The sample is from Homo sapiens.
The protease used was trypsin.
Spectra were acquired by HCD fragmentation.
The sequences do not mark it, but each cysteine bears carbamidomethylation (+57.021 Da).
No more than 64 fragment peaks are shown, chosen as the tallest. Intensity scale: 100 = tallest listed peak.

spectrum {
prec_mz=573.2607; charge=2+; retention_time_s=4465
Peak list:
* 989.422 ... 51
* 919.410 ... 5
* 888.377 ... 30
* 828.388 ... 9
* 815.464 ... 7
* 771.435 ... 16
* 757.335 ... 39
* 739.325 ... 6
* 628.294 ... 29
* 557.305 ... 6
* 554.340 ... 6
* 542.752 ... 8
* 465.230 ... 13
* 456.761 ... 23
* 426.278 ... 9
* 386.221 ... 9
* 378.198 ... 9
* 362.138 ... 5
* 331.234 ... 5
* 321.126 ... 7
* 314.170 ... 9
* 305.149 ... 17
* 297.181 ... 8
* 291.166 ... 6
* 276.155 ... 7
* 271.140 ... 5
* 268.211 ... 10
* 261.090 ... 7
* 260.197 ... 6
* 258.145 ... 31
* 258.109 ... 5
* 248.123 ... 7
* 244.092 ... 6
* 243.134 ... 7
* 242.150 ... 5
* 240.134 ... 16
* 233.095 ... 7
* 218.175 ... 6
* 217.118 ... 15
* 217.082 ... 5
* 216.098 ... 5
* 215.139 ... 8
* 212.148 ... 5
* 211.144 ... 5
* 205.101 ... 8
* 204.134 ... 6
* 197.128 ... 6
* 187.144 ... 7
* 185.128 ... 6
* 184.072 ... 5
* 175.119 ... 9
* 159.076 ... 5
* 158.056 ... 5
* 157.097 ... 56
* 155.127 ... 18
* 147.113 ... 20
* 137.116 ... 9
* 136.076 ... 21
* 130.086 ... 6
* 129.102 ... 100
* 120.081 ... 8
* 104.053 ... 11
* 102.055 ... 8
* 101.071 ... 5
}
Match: (+43.01)-ITMEYSSSGK (0.99)
PTMs: carbamylation on the N-terminus; Chemical formula: C47H76N12O19S; Calculated mass: 1144.5070 Da; Explained intensity: 59%; Bonds covered: 9 of 9; From protein: G-rich sequence factor 1 (GRSF1, Q12849); Protein positions: 429-438; Protein's organism: Homo sapiens; Precursor neutral mass: 1144.507 Da; Residues the ladder does not order: none
Interpreted peaks:
129.102 → a1
157.097 → b1
989.422 → y9
757.335 → y7
258.145 → b2
888.377 → y8
628.294 → y6
136.076 → imm(Y)
147.113 → y1
240.134 → b2-H2O
465.230 → y5
104.053 → imm(M)
378.198 → y4
205.101 → internal-TM-CO
102.055 → imm(E)
261.090 → internal-ME
233.095 → internal-TM
291.166 → y3
204.134 → y2
130.086 → y1-NH3
739.325 → y7-H2O
362.138 → internal-TME